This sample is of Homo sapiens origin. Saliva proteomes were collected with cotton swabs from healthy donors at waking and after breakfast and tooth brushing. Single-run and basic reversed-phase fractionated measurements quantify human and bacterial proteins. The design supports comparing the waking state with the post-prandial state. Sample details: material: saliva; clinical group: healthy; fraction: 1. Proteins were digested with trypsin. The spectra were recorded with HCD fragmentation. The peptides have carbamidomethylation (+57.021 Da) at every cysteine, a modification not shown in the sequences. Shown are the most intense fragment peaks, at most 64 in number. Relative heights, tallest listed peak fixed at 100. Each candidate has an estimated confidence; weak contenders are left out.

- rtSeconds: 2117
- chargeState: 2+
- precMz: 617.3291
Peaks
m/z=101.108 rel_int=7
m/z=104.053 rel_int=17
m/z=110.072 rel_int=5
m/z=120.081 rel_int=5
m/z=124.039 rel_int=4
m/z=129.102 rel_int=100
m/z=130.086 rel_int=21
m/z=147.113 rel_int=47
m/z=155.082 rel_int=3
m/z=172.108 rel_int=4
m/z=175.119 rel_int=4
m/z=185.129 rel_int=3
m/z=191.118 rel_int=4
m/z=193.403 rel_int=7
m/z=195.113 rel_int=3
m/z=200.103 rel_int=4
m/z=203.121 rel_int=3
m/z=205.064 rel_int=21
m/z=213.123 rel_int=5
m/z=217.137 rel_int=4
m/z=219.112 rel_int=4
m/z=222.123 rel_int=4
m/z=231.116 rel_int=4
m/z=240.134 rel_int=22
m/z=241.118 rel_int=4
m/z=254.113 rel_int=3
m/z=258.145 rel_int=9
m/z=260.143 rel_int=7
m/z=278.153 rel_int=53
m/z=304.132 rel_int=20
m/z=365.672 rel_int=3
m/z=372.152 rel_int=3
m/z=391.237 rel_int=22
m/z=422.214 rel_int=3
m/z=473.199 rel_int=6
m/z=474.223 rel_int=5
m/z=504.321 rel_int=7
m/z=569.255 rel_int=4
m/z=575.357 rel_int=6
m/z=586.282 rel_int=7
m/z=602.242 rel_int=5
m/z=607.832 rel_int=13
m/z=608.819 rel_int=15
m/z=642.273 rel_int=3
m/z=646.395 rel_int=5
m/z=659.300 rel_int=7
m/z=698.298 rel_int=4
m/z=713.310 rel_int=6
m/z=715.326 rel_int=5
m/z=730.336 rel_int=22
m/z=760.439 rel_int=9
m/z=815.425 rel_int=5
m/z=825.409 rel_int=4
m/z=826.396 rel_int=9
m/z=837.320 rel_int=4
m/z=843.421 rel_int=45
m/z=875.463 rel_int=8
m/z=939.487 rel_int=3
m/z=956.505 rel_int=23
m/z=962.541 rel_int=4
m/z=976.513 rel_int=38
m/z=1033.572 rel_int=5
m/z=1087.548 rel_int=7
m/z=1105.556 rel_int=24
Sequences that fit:
1) KETDNAAIIMK (confidence 80%)
2) KETN[Deamidated]NAAIIMK (confidence 10%)
Matched peaks (best match): 101.108 a(1), 104.053 imm M, 129.102 y(1)-H2O, 130.086 y(1)-NH3, 147.113 y(1), 185.129 int AI, 240.134 b(2)-H2O, 241.118 b(2)-NH3, 258.145 b(2), 260.143 y(2)-H2O, 278.153 y(2), 365.672 b(7)++, 372.152 int DNAA, 391.237 y(3), 422.214 b(8)++, 474.223 b(4), 504.321 y(4), 575.357 y(5), 608.819 precursor-NH3++, 642.273 b(6)-NH3, 646.395 y(6), 659.300 b(6), 713.310 b(7)-NH3, 730.336 b(7), 760.439 y(7), 815.425 a(8), 825.409 b(8)-H2O, 826.396 b(8)-NH3, 843.421 b(8), 875.463 y(8), 939.487 b(9)-NH3, 956.505 b(9), 976.513 y(9), 1087.548 b(10), 1105.556 y(10)